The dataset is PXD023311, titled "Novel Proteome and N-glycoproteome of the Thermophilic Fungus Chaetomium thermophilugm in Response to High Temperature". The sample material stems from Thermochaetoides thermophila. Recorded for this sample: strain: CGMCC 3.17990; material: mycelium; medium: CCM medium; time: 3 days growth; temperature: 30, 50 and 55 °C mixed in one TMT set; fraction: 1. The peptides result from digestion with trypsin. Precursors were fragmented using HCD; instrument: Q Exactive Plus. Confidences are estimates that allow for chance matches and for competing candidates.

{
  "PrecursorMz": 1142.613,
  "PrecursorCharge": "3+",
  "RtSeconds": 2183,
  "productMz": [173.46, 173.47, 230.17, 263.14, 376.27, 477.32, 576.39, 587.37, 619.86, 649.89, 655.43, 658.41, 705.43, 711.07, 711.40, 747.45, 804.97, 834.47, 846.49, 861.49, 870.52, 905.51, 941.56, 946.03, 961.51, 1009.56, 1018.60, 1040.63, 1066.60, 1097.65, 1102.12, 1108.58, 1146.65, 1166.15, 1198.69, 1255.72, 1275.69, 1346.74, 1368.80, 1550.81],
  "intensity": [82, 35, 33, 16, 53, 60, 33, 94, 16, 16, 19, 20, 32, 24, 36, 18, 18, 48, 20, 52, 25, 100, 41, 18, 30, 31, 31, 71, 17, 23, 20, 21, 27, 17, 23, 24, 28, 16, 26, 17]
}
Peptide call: (tmt)-LLAQGGTAVGTGINTYEGFAEQIAEEVTK(tmt)
Reliability: 0.99
Theoretical neutral mass: 3424.8132 Da
Explained intensity: 55%
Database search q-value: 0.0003
Protein: fumarate hydratase (CTHT_0012530, G0S168)
Taxon: Chaetomium thermophilum
Precursor neutral mass: 3424.817 Da
Order not shown by the fragments: L1-Q4, G5-T7, N14-E17, G18-F19
Identified fragments: y1+ (376.27); y2+ (477.32); y3+ (576.39); y4+ (705.43); y5+ (834.47); y6+ (905.51); y7+ (1018.60); y8+ (1146.65); y9+ (1275.69); y10+ (1346.74); y12+ (1550.81); b4+ (655.43); b7+ (870.52); b8+ (941.56); b9+ (1040.63); b10+ (1097.65); b11+ (1198.69); b12+ (1255.72); b13+ (1368.80); whole tag (230.17)